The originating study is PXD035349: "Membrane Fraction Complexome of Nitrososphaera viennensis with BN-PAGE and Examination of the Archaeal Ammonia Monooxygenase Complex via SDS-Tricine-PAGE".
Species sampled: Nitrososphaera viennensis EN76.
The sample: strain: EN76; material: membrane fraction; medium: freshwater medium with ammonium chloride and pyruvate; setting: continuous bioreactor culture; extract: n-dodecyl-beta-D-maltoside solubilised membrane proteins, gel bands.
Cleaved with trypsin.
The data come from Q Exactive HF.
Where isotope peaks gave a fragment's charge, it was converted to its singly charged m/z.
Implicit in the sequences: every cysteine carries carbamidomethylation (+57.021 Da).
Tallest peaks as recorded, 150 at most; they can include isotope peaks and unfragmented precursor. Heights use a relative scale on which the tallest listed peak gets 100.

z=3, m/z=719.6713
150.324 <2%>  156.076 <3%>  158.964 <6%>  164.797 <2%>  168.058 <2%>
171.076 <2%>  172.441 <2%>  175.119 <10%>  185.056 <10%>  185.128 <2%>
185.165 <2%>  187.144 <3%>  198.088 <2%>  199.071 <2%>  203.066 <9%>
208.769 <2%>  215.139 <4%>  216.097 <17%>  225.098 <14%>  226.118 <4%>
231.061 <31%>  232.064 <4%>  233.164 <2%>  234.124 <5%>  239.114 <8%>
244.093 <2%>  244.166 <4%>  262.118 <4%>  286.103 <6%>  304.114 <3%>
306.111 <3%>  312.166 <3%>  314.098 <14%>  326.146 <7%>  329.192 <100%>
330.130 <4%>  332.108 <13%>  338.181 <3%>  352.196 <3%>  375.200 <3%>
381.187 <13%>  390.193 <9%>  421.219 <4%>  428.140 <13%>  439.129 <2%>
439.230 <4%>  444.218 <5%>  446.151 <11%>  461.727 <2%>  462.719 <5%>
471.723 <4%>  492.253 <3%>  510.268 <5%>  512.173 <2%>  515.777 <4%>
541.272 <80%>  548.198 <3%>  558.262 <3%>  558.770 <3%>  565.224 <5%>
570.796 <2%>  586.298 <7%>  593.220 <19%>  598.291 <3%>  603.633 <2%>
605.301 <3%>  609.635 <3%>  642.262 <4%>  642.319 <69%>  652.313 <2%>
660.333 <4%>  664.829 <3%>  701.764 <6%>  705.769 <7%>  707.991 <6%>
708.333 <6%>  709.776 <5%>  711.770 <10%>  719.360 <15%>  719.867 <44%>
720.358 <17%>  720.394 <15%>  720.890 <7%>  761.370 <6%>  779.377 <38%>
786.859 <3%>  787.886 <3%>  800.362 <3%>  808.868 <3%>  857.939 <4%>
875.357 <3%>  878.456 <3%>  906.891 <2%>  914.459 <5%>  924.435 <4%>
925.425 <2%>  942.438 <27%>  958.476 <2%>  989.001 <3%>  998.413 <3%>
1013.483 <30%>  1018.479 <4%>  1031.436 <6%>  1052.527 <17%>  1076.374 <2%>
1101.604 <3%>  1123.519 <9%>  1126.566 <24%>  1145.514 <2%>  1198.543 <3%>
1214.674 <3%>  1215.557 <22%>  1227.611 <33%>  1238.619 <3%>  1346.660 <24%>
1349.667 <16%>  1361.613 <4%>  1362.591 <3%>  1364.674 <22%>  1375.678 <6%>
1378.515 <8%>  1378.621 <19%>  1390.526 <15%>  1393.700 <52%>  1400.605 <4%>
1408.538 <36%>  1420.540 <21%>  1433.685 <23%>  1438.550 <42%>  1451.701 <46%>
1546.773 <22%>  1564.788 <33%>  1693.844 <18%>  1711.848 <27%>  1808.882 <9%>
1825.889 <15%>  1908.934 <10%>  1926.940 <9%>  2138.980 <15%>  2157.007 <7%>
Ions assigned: 329.19 y3; 541.27 y5; 642.32 y6; 1451.70 y13; 779.38 y7; 1227.61 y11; 1564.79 y14; 231.06 b2; 1013.48 y9; 1711.85 y15; 942.44 y8; 1126.57 y10; 1346.66 y12-H2O; 1433.69 y13-H2O; 1546.77 y14-H2O; 1215.56 b11; 1364.67 y12; 1378.62 b12; 593.22 b5; 1693.84 y15-H2O; 216.10 internal TN; 1825.89 y16; 314.10 b3-H2O; 225.10 internal SH; 332.11 b3; 381.19 y7-H2O++; 428.14 b4-H2O; 446.15 b4; 175.12 y1; 1908.93 y17-H2O; 203.07 a2; 390.19 y7++; 1926.94 y17; 1808.88 y16-NH3; 239.11 internal HT; 326.15 internal SHT; 2157.01 precursor; 761.37 y7-H2O; 1031.44 b9; 462.72 y8-H2O++; 565.22 a5; 234.12 internal NF-CO; 444.22 y4; 262.12 internal NF; 471.72 y8++; 439.23 internal LSHT; 232.06 b2 M+1; 1361.61 b12-NH3; 215.14 internal TL; 924.44 y8-H2O; 187.14 internal TL-CO; 605.30 y11-H2O++; 1198.54 b11-NH3; 808.87 b14++; 338.18 internal LSH; 304.11 a3; 352.20 internal HTL; 800.36 b14-NH3++; 312.17 y3-NH3; 375.20 internal NFL; 925.43 y8-NH3; 185.13 internal LA; 198.09 internal TN-H2O
Peptide call: DDTNFLSHTLAYHTPDGPR - 99%
PTMs: none
Calculated monoisotopic mass: 2155.9923 Da
Cleavages seen: 16 of 18
Taxon: Nitrososphaera viennensis
Observed mass: 2155.992 Da
Order taken from the database: G17-P18